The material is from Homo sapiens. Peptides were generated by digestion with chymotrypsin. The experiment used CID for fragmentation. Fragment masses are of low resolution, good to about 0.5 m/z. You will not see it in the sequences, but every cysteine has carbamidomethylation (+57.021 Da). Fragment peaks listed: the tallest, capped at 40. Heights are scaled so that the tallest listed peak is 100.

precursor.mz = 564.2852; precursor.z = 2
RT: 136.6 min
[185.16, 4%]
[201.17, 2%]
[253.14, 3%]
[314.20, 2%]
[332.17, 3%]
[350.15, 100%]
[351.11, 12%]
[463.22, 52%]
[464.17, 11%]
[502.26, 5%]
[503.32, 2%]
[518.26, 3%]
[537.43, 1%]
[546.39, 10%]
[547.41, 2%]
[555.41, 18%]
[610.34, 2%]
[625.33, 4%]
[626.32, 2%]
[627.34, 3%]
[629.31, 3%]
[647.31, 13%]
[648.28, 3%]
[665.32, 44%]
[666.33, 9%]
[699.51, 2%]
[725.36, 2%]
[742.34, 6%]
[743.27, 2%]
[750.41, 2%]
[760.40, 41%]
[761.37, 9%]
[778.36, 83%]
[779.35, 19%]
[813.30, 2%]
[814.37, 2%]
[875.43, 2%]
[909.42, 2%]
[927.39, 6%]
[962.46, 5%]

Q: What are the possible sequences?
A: SITTDFIPSF [almost certain]

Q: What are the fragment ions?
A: b2 201.17, y2 253.14, y3-H2O 332.17, y3 350.15, y3 iso1 351.11, y4 463.22, y4 iso1 464.17, b5 518.26, p-H2O++ 555.41, y5 610.34, b6-H2O 647.31, b6 665.32, b6 iso1 666.33, b7-H2O 760.40, b7-H2O iso1 761.37, b7 778.36, b7 iso1 779.35, b8 875.43, y8-H2O 909.42, y8 927.39, b9 962.46

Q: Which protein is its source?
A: Complement C3 (C3, P01024), residues 520 to 529.

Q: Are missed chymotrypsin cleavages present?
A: 1: after F6.